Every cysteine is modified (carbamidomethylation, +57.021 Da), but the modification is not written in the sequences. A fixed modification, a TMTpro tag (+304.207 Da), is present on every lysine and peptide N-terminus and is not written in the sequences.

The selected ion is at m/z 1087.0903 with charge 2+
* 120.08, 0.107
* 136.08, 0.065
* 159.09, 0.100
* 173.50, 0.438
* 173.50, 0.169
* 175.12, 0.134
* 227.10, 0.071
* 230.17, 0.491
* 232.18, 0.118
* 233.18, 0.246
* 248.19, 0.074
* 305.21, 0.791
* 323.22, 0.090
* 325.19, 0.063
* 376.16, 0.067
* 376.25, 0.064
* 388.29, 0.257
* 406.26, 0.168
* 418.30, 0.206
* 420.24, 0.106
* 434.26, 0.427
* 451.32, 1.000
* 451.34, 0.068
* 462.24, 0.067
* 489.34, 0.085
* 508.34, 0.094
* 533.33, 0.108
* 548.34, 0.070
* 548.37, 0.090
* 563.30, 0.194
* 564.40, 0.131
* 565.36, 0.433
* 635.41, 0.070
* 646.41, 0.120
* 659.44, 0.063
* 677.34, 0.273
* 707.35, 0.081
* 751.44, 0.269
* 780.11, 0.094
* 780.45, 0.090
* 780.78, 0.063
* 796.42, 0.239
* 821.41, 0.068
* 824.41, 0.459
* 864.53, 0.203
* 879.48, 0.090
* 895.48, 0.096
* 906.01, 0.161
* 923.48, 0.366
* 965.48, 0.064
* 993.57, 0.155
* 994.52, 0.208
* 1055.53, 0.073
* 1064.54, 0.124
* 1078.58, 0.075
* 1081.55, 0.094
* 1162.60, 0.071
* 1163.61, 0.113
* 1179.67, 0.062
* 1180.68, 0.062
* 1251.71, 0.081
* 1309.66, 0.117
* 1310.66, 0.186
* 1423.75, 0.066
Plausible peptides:
- EENFVASVELWNK - 99%
Molecular formula: C87[13C]14H155N19[15N]4O29
Calculated mass: 2172.1712 Da
Explained intensity: 57%
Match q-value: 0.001
Protein match: MAP kinase-activating death domain protein (Madd, A0A0G2KA27)
Residues: 1112-1124
Observed mass: 2172.166 Da
Peak annotations: y1 = 451.32, y2 = 565.36, y3 = 751.44, y4 = 864.53, y5 = 993.57, y7 = 1179.67, b1 = 434.26, b2 = 563.30, b3 = 677.34, b4 = 824.41, b5 = 923.48, b6 = 994.52, b7 = 1081.55, b9 = 1309.66, y2-NH3 = 548.34, b8-H2O = 1162.60, a1 = 406.26, a4 = 796.42, a5 = 895.48, precursor-NH3++ = 1078.58, imm(F) = 120.08, imm(W) = 159.09, cleaved tag = 305.21, y7 13C = 1180.68, b9 13C = 1310.66

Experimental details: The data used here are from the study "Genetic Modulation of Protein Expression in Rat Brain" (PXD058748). This sample is of Rattus norvegicus origin. Sample details: material: whole brain. Digestion: trypsin. The instrument in this experiment was Orbitrap Fusion; ions were fragmented by HCD.